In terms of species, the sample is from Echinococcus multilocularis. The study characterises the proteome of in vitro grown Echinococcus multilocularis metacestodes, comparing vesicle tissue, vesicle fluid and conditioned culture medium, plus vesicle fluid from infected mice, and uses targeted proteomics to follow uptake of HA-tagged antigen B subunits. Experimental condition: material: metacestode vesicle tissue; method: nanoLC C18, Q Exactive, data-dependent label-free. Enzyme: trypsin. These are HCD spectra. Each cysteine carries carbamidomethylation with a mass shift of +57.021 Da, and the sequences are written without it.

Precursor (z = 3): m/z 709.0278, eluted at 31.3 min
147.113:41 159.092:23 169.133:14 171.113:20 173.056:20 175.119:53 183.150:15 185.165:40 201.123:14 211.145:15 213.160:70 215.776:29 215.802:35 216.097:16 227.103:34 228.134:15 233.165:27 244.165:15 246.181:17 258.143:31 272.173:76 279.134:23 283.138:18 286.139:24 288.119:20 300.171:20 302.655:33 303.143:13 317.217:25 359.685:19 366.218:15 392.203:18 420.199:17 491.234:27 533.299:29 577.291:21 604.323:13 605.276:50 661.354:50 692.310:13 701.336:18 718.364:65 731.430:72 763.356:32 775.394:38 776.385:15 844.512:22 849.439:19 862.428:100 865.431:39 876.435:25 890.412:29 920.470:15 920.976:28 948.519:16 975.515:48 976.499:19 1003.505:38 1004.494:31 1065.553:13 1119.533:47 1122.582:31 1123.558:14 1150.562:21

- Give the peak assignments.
  147.113 -> y1 +K; 246.181 -> y2 +V; 317.217 -> y3 +A; 533.299 -> y5 +SE; 604.323 -> y6 +A; 661.354 -> y7 +G; 775.394 -> y8 +N; 862.428 -> y9 +S; 975.515 -> y10 +L; 1122.582 -> y11 +F; 920.470 -> y18 2+; 173.056 -> b2 +DG; 286.139 -> b3 +I; 890.412 -> b9; 1003.505 -> b10 +I; 1150.562 -> b11 +F; 258.143 -> a3; 216.097 -> int. GAS; 283.138 -> int. PAN; 288.119 -> int. ASE; 420.199 -> int. PANH; 491.234 -> int. PANHA; 605.276 -> int. PANHAN; 920.976 -> y18 2+ isotope

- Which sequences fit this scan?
  DGIPANHANIFLSNGASEAVK - 99%

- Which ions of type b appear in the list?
  b2, b3, b9, b10 and b11.

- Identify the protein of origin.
  alanine transaminase (EmuJ_000317500, A0A068XV98), residues 177 to 197.